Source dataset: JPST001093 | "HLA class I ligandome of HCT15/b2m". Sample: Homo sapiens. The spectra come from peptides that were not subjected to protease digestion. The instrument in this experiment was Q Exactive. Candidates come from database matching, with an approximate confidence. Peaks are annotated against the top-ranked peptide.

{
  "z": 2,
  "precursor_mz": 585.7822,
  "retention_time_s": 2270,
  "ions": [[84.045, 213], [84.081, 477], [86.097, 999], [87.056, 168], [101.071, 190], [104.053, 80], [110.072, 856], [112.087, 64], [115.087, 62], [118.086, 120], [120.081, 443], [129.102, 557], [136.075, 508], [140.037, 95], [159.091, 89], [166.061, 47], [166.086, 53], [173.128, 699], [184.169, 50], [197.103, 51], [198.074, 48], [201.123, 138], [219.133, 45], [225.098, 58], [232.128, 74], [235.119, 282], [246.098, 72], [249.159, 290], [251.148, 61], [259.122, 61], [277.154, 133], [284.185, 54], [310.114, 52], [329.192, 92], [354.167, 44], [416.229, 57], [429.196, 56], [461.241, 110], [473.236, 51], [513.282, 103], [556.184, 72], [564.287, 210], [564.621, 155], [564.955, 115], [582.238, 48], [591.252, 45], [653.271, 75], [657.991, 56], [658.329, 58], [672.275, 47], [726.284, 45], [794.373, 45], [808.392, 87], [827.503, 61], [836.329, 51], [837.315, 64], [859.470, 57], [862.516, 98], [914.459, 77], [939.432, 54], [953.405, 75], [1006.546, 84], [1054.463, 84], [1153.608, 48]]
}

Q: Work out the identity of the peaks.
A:
- y1+, 118.086
- y2+, 232.128
- y6+, 672.275
- b2+, 201.123
- b8+, 808.392
- b9+, 939.432
- y9-NH3+, 953.405
- a2+, 173.128
- int(HGD), 310.114
- Imm-Q-NH3, 84.045
- Imm-L/I, 86.097
- Imm-N, 87.056
- Imm-Q, 101.071
- Imm-M, 104.053
- Imm-H, 110.072

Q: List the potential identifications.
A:
* SLQGIHGDMNV - secure

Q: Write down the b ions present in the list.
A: b2, b8 and b9.

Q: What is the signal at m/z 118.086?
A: At m/z 118.086: y1+, corresponding to the last residue (V), charge 1+.

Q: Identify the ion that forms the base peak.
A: m/z 86.097 is identified as Imm-L/I, representing the immonium ion of leucine or isoleucine.